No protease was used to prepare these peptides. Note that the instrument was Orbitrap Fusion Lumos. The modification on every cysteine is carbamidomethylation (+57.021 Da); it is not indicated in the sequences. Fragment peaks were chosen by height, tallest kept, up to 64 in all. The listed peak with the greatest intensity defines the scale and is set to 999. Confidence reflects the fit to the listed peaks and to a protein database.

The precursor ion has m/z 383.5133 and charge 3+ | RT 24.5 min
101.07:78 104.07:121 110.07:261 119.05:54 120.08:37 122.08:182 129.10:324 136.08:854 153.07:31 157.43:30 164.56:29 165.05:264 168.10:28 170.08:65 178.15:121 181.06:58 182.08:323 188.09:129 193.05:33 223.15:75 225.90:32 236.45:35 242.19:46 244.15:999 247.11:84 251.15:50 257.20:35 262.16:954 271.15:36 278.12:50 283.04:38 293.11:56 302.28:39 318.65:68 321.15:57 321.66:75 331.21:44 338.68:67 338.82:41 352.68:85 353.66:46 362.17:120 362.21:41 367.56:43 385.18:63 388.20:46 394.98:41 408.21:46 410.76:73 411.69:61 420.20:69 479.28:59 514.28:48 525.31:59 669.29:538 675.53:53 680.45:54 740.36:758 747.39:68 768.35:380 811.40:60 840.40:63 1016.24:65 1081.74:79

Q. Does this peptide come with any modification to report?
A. Yes, it has oxidation on M2.

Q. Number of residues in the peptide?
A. 9 amino acid residues.

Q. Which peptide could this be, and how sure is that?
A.
#1 NM[Oxidation]HRNVAQY | 98%

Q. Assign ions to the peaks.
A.
m/z 136.08: immonium Y
m/z 740.36: a6
m/z 669.29: b5
m/z 768.35: b6
m/z 182.08: y1
m/z 110.07: immonium H
m/z 101.07: immonium Q
m/z 420.20: b7^2
m/z 411.69: b7-17^2
m/z 293.11: y2-17
m/z 278.12: b4^2
m/z 408.21: int(HRN)